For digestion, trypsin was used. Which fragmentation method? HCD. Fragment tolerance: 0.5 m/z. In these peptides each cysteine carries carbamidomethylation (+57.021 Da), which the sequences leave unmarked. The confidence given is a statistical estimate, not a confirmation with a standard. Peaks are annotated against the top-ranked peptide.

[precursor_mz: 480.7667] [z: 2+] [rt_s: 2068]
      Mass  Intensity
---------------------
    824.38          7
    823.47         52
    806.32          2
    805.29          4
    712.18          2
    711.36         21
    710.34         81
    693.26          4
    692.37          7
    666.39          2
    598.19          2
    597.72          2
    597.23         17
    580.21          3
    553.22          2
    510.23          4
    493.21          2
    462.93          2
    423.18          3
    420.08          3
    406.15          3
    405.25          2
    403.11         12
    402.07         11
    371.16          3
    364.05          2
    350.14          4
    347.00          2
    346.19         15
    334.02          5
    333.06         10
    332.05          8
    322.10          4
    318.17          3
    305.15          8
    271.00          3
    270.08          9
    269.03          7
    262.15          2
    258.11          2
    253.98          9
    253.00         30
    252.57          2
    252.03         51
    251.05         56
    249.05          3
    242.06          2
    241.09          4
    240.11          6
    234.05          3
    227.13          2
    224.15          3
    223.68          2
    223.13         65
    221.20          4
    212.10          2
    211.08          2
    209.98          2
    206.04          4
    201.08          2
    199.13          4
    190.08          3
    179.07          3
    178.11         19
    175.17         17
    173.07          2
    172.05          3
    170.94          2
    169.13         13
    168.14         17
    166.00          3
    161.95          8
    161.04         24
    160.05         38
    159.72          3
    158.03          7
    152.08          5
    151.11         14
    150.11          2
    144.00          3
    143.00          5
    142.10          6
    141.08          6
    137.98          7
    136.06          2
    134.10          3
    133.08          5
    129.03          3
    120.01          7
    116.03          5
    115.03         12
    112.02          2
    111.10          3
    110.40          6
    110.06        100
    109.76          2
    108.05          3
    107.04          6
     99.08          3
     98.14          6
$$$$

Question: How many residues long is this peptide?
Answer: Residues: 8.

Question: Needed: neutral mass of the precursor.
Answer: 959.519 Da; that is (m/z − 1.00728) times 2.

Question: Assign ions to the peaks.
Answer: 175.17 (y1), 322.10 (y2), 423.18 (y3), 597.23 (y5), 710.34 (y6), 823.47 (y7), 251.05 (b2), 158.03 (y1-NH3), 305.15 (y2-NH3), 406.15 (y3-NH3), 493.21 (y4-NH3), 580.21 (y5-NH3), 692.37 (y6-H2O), 346.19 (b3-H2O), 223.13 (a2), 120.01 (Imm-F), 711.36 (y6+i), 824.38 (y7+i)

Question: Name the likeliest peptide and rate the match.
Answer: HLLSSTFR
Certainty: 99%

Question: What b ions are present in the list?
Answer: b2.

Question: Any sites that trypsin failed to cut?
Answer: No.

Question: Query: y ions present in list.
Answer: y1, y2, y3, y5, y6 and y7.